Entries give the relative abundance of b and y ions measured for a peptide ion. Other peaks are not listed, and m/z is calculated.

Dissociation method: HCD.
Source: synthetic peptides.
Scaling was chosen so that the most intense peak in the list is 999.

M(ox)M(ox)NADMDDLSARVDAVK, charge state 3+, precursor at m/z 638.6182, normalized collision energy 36
147.113 -> 999 <y(1)>
246.181 -> 215 <y(2)>
295.078 -> 288 <b(2)>
317.218 -> 348 <y(3)>
409.121 -> 102 <b(3)>
423.246 -> 37 <y(8)^2>
432.245 -> 41 <y(4)>
479.788 -> 250 <y(9)^2>
480.158 -> 108 <b(4)>
537.301 -> 258 <y(10)^2>
594.815 -> 212 <y(11)^2>
595.185 -> 104 <b(5)>
660.335 -> 379 <y(12)^2>
717.848 -> 414 <y(13)^2>
753.367 -> 308 <y(14)^2>
758.452 -> 44 <y(7)>
810.388 -> 268 <y(15)^2>
845.484 -> 435 <y(8)>
958.568 -> 232 <y(9)>
1073.595 -> 170 <y(10)>
1188.622 -> 241 <y(11)>
1319.662 -> 59 <y(12)>

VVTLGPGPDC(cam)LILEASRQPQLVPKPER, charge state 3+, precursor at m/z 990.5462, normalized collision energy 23
175.119 -> 70 <y(1)>
199.144 -> 325 <b(2)>
300.192 -> 570 <b(3)>
413.276 -> 107 <b(4)>
470.297 -> 337 <b(5)>
624.372 -> 44 <b(7)>
626.362 -> 69 <y(5)>
717.912 -> 27 <y(12)^2>
753.431 -> 62 <y(13)^2>
817.952 -> 32 <y(14)^2>
874.494 -> 74 <y(15)^2>
931.036 -> 33 <y(16)^2>
1067.594 -> 95 <y(18)^2>
1202.144 -> 99 <y(21)^2>
1250.671 -> 999 <y(22)^2>
1279.181 -> 768 <y(23)^2>
1335.723 -> 67 <y(24)^2>
1335.734 -> 67 <b(13)>
1386.247 -> 117 <y(25)^2>

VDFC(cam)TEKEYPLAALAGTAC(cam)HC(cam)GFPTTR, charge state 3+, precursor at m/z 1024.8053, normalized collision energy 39
175.119 -> 477 <y(1)>
215.103 -> 418 <b(2)>
276.167 -> 107 <y(2)>
362.171 -> 324 <b(3)>
474.267 -> 999 <y(4)>
488.227 -> 342 <y(8)^2>
621.336 -> 203 <y(5)>
678.357 -> 674 <y(6)>
718.314 -> 99 <y(13)^2>
752.292 -> 98 <b(6)>
838.388 -> 745 <y(7)>
880.387 -> 96 <b(7)>
975.447 -> 376 <y(8)>
1009.430 -> 331 <b(8)>
1135.477 -> 409 <y(9)>
1172.493 -> 354 <b(9)>
1206.514 -> 251 <y(10)>
1307.562 -> 113 <y(11)>
1364.583 -> 666 <y(12)>
1435.620 -> 688 <y(13)>
1548.705 -> 196 <y(14)>
1619.742 -> 124 <y(15)>
1690.779 -> 103 <y(16)>

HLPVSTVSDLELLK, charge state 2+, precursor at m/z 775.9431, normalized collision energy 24
147.113 -> 14 <y(1)>
251.150 -> 809 <b(2)>
260.197 -> 14 <y(2)>
373.281 -> 10 <y(3)>
447.271 -> 16 <b(4)>
502.324 -> 4 <y(4)>
525.285 -> 4 <b(10)^2>
534.303 -> 7 <b(5)>
589.806 -> 9 <b(11)^2>
615.408 -> 26 <y(5)>
635.351 -> 3 <b(6)>
646.348 -> 10 <b(12)^2>
650.872 -> 118 <y(12)^2>
702.890 -> 5 <b(13)^2>
707.414 -> 73 <y(13)^2>
730.435 -> 8 <y(6)>
734.420 -> 8 <b(7)>
817.467 -> 21 <y(7)>
821.452 -> 4 <b(8)>
916.535 -> 10 <y(8)>
936.479 -> 17 <b(9)>
1017.583 -> 17 <y(9)>
1049.563 -> 3 <b(10)>
1104.615 -> 38 <y(10)>
1178.605 -> 19 <b(11)>
1203.683 -> 13 <y(11)>
1291.689 -> 16 <b(12)>
1300.736 -> 999 <y(12)>
1404.773 -> 13 <b(13)>
1413.820 -> 18 <y(13)>

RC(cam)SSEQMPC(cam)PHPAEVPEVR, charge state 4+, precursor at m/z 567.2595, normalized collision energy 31
159.073 -> 18 <b(2)^2>
175.119 -> 68 <y(1)>
250.645 -> 27 <y(4)^2>
274.187 -> 163 <y(2)>
310.626 -> 81 <b(5)^2>
317.139 -> 34 <b(2)>
374.656 -> 49 <b(6)^2>
403.230 -> 15 <y(3)>
404.171 -> 86 <b(3)>
440.176 -> 29 <b(7)^2>
448.745 -> 85 <y(8)^2>
463.231 -> 128 <y(12)^3>
491.203 -> 129 <b(4)>
500.283 -> 139 <y(4)>
517.275 -> 97 <y(9)^2>
565.801 -> 281 <y(10)^2>
599.351 -> 69 <y(5)>
620.246 -> 413 <b(5)>
645.817 -> 102 <y(11)^2>
694.343 -> 999 <y(12)^2>
728.394 -> 62 <y(6)>
748.304 -> 842 <b(6)>
759.863 -> 164 <y(13)^2>
799.431 -> 43 <y(7)>
879.345 -> 105 <b(7)>
896.484 -> 648 <y(8)>
1033.542 -> 37 <y(9)>
1130.595 -> 185 <y(10)>

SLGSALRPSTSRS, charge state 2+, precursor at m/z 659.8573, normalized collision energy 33
106.050 -> 7 <y(1)>
201.123 -> 86 <b(2)>
258.145 -> 37 <b(3)>
345.177 -> 22 <b(4)>
349.183 -> 8 <y(3)>
395.712 -> 14 <y(7)^2>
416.214 -> 21 <b(5)>
452.254 -> 10 <y(8)^2>
487.773 -> 14 <y(9)^2>
529.285 -> 9 <b(11)^2>
529.298 -> 9 <b(6)>
531.289 -> 8 <y(10)^2>
559.799 -> 27 <y(11)^2>
607.336 -> 180 <b(12)^2>
616.341 -> 999 <y(12)^2>
634.315 -> 250 <y(6)>
685.399 -> 88 <b(7)>
970.532 -> 17 <b(10)>
1057.564 -> 19 <b(11)>

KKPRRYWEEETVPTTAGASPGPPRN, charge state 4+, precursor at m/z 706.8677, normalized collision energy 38
129.102 -> 424 <b(2)^2>
133.061 -> 90 <y(1)>
242.137 -> 127 <y(4)^2>
257.197 -> 22 <b(2)>
289.162 -> 29 <y(2)>
319.174 -> 260 <y(6)^2>
362.690 -> 28 <y(7)^2>
386.215 -> 134 <y(3)>
468.246 -> 32 <b(10)^3>
483.267 -> 275 <y(4)>
501.928 -> 22 <b(11)^3>
540.289 -> 497 <y(5)>
572.822 -> 45 <b(8)^2>
637.342 -> 999 <y(6)>
637.344 -> 999 <b(9)^2>
701.865 -> 143 <b(10)^2>
724.374 -> 193 <y(7)>
752.389 -> 205 <b(11)^2>
781.401 -> 48 <b(21)^3>
795.411 -> 76 <y(8)>
801.923 -> 352 <b(12)^2>
850.449 -> 30 <b(13)^2>
852.432 -> 226 <y(9)>
923.469 -> 56 <y(10)>
1015.526 -> 60 <b(17)^2>

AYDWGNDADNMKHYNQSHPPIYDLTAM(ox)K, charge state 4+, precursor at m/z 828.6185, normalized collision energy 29
147.113 -> 254 <y(1)>
235.108 -> 752 <b(2)>
294.148 -> 229 <y(2)>
350.135 -> 957 <b(3)>
365.185 -> 103 <y(3)>
466.233 -> 74 <y(4)>
534.276 -> 103 <y(9)^2>
536.214 -> 90 <b(4)>
579.317 -> 265 <y(5)>
582.802 -> 999 <y(10)^2>
694.344 -> 70 <y(6)>
815.898 -> 107 <y(14)^2>
830.723 -> 139 <y(21)^3>
897.430 -> 136 <y(15)^2>
907.079 -> 213 <y(23)^3>
926.087 -> 735 <y(24)^3>
965.959 -> 129 <y(16)^2>
983.096 -> 123 <b(25)^3>
1067.544 -> 163 <y(9)>
1164.597 -> 431 <y(10)>

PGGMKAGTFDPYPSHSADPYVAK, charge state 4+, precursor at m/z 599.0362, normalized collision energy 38
147.113 -> 923 <y(1)>
155.081 -> 707 <b(2)>
212.103 -> 495 <b(3)>
218.150 -> 621 <y(2)>
317.218 -> 288 <y(3)>
343.143 -> 150 <b(4)>
471.238 -> 203 <b(5)>
481.724 -> 352 <b(10)^2>
494.248 -> 163 <y(9)^2>
530.250 -> 165 <b(11)^2>
577.334 -> 999 <y(5)>
586.291 -> 471 <y(11)^2>
700.345 -> 164 <b(8)>
763.398 -> 143 <y(7)>
847.396 -> 153 <y(15)^2>
847.413 -> 153 <b(9)>
850.430 -> 473 <y(8)>
908.902 -> 157 <b(18)^2>
962.440 -> 288 <b(10)>
1074.521 -> 139 <y(10)>
1171.574 -> 248 <y(11)>

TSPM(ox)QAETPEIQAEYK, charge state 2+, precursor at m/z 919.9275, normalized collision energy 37
147.113 -> 218 <y(1)>
189.087 -> 40 <b(2)>
310.176 -> 593 <y(2)>
433.175 -> 48 <b(4)>
439.219 -> 147 <y(3)>
489.251 -> 41 <y(8)^2>
510.256 -> 469 <y(4)>
539.774 -> 34 <y(9)^2>
638.314 -> 386 <y(5)>
751.398 -> 326 <y(6)>
825.888 -> 56 <y(14)^2>
880.441 -> 88 <y(7)>
977.494 -> 999 <y(8)>
1078.542 -> 408 <y(9)>
1088.456 -> 25 <b(10)>
1207.584 -> 256 <y(10)>
1278.621 -> 309 <y(11)>
1406.680 -> 110 <y(12)>
1553.715 -> 43 <y(13)>

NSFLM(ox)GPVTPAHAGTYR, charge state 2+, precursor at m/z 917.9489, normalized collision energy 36
175.119 -> 103 <y(1)>
202.082 -> 287 <b(2)>
338.182 -> 55 <y(2)>
349.151 -> 701 <b(3)>
436.722 -> 65 <y(8)^2>
439.230 -> 32 <y(3)>
462.235 -> 101 <b(4)>
487.246 -> 73 <y(9)^2>
496.251 -> 161 <y(4)>
567.289 -> 223 <y(5)>
613.817 -> 28 <y(12)^2>
687.335 -> 84 <y(13)^2>
704.347 -> 176 <y(6)>
775.385 -> 81 <y(7)>
872.437 -> 999 <y(8)>
973.485 -> 302 <y(9)>
1072.553 -> 88 <y(10)>
1169.606 -> 471 <y(11)>
1226.628 -> 722 <y(12)>
1373.663 -> 56 <y(13)>

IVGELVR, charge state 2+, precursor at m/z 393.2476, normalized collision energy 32
175.119 -> 112 <y(1)>
213.160 -> 90 <b(2)>
270.181 -> 4 <b(3)>
274.187 -> 16 <y(2)>
387.271 -> 105 <y(3)>
399.224 -> 30 <b(4)>
516.314 -> 28 <y(4)>
573.336 -> 999 <y(5)>
672.404 -> 345 <y(6)>

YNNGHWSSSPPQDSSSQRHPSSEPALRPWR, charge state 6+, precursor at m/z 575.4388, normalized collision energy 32
175.119 -> 112 <y(1)>
278.114 -> 152 <b(2)>
293.622 -> 19 <b(5)^2>
386.662 -> 14 <b(6)^2>
430.178 -> 29 <b(7)^2>
432.567 -> 227 <y(11)^3>
448.267 -> 549 <y(7)^2>
458.251 -> 42 <y(3)>
517.210 -> 85 <b(9)^2>
530.287 -> 25 <y(13)^3>
556.304 -> 104 <y(9)^2>
565.736 -> 20 <b(10)^2>
572.973 -> 30 <y(14)^3>
586.237 -> 68 <b(5)>
599.820 -> 171 <y(10)^2>
601.984 -> 140 <y(15)^3>
630.994 -> 198 <y(16)^3>
648.346 -> 138 <y(11)^2>
660.005 -> 522 <y(17)^3>
698.347 -> 787 <y(18)^3>
716.876 -> 50 <y(12)^2>
741.033 -> 394 <y(19)^3>
772.316 -> 29 <b(6)>
773.384 -> 999 <y(20)^3>
805.735 -> 102 <y(21)^3>
1033.412 -> 36 <b(9)>